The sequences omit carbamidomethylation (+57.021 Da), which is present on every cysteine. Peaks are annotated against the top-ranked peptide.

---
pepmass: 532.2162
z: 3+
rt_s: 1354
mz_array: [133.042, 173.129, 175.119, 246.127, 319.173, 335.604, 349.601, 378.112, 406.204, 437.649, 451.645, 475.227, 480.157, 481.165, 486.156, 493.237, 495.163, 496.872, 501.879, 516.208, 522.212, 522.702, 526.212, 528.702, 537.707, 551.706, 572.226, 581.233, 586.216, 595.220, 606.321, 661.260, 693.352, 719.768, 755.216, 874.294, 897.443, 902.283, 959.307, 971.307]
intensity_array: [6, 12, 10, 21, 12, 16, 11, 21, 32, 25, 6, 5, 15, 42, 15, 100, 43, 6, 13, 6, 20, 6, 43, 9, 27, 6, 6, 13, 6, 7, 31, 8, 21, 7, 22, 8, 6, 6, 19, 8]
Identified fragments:
* 175.119 = y1 +R
* 319.173 = y3 +SG
* 406.204 = y4 +S
* 493.237 = y5 +S
* 606.321 = y6 +L
* 693.352 = y7 +S
* 897.443 = y9 +GF
* 661.260 = y12(2+) +CPE(ca)
* 755.216 = b6
* 902.283 = b7 +F
* 475.227 = y5-H2O
* 971.307 = b8-H2O
* 133.042 = a1
* 246.127 = a2
* 874.294 = a7
* 526.212 = prec-H2O(3+)
Likeliest peptide: CLCPEGFSLSSSGR plus a calcium ion in place of two protons (+37.947 Da), site not determined
Confidence: good, 90%
Protein: Fibrillin-1 (FBN1, P35555) | Position in protein: 2038-2051 | Precursor neutral mass: 1593.627 Da

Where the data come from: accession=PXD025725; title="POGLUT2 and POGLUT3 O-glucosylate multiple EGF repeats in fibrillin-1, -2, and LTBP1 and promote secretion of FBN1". In terms of species, the sample is from Homo sapiens. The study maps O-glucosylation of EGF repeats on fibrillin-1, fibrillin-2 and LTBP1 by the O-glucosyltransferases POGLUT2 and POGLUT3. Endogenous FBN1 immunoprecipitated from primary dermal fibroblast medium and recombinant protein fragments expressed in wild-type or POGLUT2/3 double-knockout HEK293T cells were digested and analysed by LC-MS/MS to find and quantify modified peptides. Recorded for this sample: strain: HEK293T; material: recombinant protein purified from conditioned medium; genotype: wild type; protein: FBN1 C-terminal fragment. Digestion was done with trypsin. Spectra were recorded on Q Exactive using HCD fragmentation.